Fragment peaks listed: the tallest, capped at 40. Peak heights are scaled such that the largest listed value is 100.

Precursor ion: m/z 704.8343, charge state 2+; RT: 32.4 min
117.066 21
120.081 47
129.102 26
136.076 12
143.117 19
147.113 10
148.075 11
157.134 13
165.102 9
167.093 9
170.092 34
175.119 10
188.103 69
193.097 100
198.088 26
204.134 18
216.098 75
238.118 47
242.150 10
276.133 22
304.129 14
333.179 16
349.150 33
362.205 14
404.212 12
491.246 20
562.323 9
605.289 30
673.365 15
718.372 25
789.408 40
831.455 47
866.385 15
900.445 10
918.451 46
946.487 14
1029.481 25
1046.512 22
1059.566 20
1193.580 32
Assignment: (+57.02)-SAFQEALNSAGEK - likely
Annotated peaks: y1 (147.113); y3 (333.179); y4 (404.212); y5 (491.246); y6 (605.289); y7 (718.372); y8 (789.408); y9 (918.451); y10 (1046.512); y11 (1193.580); b2 (216.098); y1-H2O (129.102); y9-H2O (900.445); y10-NH3 (1029.481); b2-H2O (198.088); a1 (117.066); a2 (188.103); int. FQ (276.133); imm(F) (120.081)

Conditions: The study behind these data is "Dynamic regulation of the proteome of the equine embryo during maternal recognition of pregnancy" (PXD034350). Source organism: Equus caballus. Digestion protease: trypsin. Peptides were fragmented with HCD and the spectra were recorded on Q Exactive HF.